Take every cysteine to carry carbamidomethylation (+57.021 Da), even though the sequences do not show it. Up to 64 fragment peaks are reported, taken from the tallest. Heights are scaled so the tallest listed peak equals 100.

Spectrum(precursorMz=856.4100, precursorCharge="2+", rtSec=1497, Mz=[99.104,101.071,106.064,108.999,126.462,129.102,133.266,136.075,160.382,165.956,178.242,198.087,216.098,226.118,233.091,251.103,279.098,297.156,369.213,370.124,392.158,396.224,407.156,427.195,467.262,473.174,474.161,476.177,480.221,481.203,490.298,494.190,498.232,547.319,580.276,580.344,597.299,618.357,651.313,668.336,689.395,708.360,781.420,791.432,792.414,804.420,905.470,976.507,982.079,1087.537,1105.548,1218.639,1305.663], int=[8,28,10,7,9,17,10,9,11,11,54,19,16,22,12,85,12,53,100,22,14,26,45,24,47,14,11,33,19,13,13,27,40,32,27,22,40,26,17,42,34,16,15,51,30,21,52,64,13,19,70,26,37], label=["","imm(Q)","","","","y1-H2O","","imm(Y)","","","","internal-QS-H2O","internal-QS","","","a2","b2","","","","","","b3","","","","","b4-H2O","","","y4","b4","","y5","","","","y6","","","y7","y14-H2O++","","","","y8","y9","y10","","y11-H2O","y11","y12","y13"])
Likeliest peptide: DYQSLEATDAAGNKTK - almost certain
Error: -0.4 ppm | Share of listed intensity explained: 47% | Cleavages seen: 11 of 15 | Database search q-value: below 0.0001 | Measured neutral mass: 1710.805 Da

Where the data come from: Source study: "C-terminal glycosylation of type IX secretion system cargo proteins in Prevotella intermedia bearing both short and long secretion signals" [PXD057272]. Origin (species): Prevotella intermedia ATCC 25611 = DSM 20706. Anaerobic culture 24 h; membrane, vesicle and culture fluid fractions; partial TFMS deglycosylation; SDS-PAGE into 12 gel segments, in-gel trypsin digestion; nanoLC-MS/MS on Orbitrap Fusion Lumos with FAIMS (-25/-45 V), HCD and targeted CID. The digest was prepared with trypsin. Acquired on Orbitrap Fusion Lumos.